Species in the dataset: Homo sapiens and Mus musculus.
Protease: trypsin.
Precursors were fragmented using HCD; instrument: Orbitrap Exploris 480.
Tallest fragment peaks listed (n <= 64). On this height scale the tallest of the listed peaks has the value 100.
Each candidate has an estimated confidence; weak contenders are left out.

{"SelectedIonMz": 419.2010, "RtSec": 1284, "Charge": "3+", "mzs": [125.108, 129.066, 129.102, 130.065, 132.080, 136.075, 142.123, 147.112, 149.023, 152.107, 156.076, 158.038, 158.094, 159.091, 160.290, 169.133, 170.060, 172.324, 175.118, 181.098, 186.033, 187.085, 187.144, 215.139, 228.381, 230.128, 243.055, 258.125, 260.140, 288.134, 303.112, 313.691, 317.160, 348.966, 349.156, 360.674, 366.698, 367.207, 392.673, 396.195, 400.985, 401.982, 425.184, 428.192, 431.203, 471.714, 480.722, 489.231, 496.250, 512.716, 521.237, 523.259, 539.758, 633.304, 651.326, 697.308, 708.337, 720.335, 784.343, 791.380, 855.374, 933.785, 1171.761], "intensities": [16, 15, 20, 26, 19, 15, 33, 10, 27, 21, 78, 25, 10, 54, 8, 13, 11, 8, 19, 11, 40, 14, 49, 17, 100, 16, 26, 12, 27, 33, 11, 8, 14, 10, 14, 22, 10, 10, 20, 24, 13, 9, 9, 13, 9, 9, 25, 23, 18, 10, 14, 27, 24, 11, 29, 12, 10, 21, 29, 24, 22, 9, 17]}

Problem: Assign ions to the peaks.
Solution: 156.076 y1 | 159.091 W immonium | 187.144 a2 | 215.139 b2 | 303.112 y2 | 317.160 y5-CH4SO++ | 349.156 y5++ | 360.674 y6-CH4SO++ | 367.207 y3-CH4SO | 392.673 y6++ | 396.195 y7-CH4SO++ | 428.192 y7++ | 431.203 y3 | 489.231 y8-CH4SO++ | 496.250 y4-CH4SO | 512.716 y8-NH3++ | 521.237 y8++ | 697.308 y5 | 784.343 y6 | 791.380 y7-CH4SO | 855.374 y7

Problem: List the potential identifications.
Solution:
1. LTWASHEKM[Oxidation]H, probability 0.99

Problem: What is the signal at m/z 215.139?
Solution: The ion b2 gives the peak at m/z 215.139; it corresponds to the first 2 residues (LT), charge 1+.

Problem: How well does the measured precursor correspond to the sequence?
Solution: From the calculated m/z, 419.2011, an error of -0.3 ppm follows.

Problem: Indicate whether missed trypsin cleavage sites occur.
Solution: The peptide has 1, after K8.

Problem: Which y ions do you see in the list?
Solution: y1, y2, y3, y5, y6, y7 and y8.